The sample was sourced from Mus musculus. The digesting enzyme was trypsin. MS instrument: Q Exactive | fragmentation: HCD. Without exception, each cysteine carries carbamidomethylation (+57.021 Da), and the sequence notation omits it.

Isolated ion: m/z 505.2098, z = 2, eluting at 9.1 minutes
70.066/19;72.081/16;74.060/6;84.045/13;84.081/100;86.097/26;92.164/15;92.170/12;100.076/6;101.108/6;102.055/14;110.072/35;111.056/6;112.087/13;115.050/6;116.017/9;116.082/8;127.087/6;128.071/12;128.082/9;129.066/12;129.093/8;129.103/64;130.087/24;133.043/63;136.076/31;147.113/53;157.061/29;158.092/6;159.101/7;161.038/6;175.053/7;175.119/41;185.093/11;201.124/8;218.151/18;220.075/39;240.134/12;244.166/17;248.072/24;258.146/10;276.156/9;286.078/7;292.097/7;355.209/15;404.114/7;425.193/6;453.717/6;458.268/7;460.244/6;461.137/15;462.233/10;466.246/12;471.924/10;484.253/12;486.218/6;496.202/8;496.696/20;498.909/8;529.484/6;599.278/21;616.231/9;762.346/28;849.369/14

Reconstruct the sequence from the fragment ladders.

The precursor ion (m/z 505.2098, charge 2+) has a neutral mass of 1008.405 Da.

Starting from water plus a proton (19.018), the y series reads from the C-terminus:
y1 147.113: +128.095 = K
y2 218.151: +71.038 = A
y3 355.209: +137.058 = H
y4 484.253: +129.044 = E
y5 599.278: +115.025 = D
y6 762.346: +163.068 = Y
y7 849.369: +87.023 = S
Remainder from the last y ion to MH+: 160.04 = C(+57.02)

The peptide assignment is CSYDEHAK, for which the calculated mass is 1008.397 Da.

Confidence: confident, 99%
Peak annotations:
147.113 → y1
218.151 → y2
355.209 → y3
484.253 → y4
599.278 → y5
762.346 → y6
849.369 → y7
425.193 → y7++
248.072 → b2
129.103 → y1-H2O
130.087 → y1-NH3
201.124 → y2-NH3
466.246 → y4-H2O
133.043 → a1
220.075 → a2
496.202 → precursor-H2O++
496.696 → precursor-NH3++
84.045 → E-H2O immonium
84.081 → K-NH3 immonium
101.108 → K immonium
102.055 → E immonium
110.072 → H immonium
136.076 → Y immonium